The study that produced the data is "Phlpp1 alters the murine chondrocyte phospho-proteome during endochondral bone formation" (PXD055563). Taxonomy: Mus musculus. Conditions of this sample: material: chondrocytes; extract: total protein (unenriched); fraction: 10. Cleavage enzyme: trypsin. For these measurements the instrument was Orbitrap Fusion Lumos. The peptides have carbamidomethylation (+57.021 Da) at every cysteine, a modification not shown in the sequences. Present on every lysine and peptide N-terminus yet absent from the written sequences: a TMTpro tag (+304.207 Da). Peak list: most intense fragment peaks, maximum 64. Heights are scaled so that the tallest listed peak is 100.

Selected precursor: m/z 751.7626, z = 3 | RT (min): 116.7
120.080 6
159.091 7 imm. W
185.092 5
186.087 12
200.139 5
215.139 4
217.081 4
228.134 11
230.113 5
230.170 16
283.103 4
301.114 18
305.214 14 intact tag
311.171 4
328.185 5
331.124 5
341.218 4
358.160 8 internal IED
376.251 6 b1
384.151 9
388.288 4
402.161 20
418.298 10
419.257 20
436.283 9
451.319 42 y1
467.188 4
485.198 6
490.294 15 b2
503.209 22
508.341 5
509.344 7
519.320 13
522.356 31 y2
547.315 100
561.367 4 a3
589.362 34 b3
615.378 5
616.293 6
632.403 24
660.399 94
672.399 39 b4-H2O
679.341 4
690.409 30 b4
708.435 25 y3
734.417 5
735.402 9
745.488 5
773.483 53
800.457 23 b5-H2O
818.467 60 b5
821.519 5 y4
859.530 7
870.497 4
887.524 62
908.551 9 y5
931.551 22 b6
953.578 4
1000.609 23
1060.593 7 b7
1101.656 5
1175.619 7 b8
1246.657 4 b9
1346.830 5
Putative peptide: ANVTQIEDAVSLWAK - near certain, 99%
PTMs: only the fixed ones
Molecular formula: C89[13C]14H167N21[15N]4O30
Calculated monoisotopic mass: 2252.2662 Da
Intensity explained: 37%
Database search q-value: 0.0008
Measured neutral mass: 2252.266 Da